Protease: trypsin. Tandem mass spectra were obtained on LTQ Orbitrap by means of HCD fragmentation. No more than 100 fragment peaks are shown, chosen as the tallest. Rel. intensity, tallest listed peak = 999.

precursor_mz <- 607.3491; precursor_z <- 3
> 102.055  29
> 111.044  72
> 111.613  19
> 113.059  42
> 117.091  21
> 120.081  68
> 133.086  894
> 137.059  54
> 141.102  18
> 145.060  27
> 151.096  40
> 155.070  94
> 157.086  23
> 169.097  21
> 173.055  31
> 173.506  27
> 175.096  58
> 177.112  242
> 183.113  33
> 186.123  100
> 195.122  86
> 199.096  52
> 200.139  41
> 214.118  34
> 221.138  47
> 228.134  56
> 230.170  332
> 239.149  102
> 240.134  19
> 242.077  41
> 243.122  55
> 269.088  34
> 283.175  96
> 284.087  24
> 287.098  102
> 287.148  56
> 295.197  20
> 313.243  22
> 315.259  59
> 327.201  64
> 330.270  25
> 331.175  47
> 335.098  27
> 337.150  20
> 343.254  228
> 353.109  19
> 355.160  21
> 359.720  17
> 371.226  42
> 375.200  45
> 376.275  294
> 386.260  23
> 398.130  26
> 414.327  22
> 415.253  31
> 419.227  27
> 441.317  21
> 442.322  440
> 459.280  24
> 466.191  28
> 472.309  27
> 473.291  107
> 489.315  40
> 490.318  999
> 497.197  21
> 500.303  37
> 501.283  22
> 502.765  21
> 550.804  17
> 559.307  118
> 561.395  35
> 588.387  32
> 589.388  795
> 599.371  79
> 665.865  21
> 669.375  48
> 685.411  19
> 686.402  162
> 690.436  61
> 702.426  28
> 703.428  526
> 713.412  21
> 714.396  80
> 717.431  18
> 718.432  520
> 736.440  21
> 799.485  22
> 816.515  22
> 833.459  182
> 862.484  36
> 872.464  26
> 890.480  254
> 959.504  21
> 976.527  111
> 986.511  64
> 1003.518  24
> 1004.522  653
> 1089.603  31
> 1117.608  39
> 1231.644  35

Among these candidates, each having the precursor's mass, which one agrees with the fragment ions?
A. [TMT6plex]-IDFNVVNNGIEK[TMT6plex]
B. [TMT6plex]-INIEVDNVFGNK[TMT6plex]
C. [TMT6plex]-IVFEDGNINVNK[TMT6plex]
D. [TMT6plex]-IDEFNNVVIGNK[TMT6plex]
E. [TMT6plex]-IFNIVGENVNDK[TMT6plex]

The answer is C.

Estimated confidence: near certain, 99%
Marked peaks: 102.06 [immonium E], 120.08 [immonium F], 145.06 [DG-CO internal], 173.06 [DG internal], 186.12 [NV-CO internal], 200.14 [NI-CO internal], 214.12 [NV internal], 228.13 [NI internal], 230.17 [cleaved tag], 287.10 [DGN internal], 295.20 [y3++], 315.26 [a1], 327.20 [INV internal], 343.25 [b1], 376.28 [y1], 414.33 [a2], 442.32 [b2], 472.31 [y2-H2O], 473.29 [y2-NH3], 490.32 [y2], 561.40 [a3], 589.39 [b3], 686.40 [y4-NH3], 690.44 [a4], 703.43 [y4], 718.43 [b4], 799.49 [y5-NH3], 816.52 [y5], 833.46 [b5], 862.48 [a6], 872.46 [b6-H2O], 890.48 [b6], 976.53 [a7], 986.51 [b7-H2O], 1004.52 [b7], 1117.61 [b8], 1231.64 [b9]